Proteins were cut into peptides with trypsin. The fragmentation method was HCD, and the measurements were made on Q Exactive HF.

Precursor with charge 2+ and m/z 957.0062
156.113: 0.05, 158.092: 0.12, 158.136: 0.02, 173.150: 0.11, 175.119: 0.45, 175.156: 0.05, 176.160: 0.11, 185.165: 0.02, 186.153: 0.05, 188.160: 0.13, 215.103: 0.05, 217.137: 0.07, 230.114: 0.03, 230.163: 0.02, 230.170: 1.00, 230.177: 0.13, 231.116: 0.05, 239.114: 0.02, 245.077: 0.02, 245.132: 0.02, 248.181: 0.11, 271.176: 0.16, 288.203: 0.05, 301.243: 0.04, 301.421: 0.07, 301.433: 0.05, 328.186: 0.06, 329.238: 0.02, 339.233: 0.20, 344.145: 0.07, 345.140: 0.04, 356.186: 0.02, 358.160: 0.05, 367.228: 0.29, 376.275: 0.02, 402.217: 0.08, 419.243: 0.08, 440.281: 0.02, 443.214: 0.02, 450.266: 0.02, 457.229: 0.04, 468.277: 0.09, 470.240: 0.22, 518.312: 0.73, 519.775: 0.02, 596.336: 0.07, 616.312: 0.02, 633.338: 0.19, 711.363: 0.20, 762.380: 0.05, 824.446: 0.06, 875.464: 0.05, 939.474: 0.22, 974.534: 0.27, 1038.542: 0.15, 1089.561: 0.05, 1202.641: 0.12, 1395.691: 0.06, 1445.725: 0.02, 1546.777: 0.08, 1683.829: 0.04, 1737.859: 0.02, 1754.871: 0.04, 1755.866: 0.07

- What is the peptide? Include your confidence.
  [+229.1629]-HTQDIDVIEDVMLR 0.99

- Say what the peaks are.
  158.092 y1-NH3
175.119 y1
215.103 internal DV
217.137 internal ML-CO
230.114 internal TQ
230.170 intact tag
231.116 internal VM
245.077 internal ED
245.132 internal ML
271.176 y2-NH3
288.203 y2
328.186 internal IDV
339.233 a1
344.145 internal DID
345.140 internal TQD
358.160 internal IED
367.228 b1
402.217 y3-NH3
419.243 y3
440.281 a2
443.214 internal DIDV
450.266 b2-H2O
457.229 internal DVIE
468.277 b2
518.312 y4
519.775 b7(2+)
596.336 b3
616.312 y5-NH3
633.338 y5
711.363 b4
762.380 y6
824.446 b5
875.464 y7
939.474 b6
974.534 y8
1038.542 b7
1089.561 y9
1202.641 y10
1395.691 b10
1445.725 y12
1546.777 y13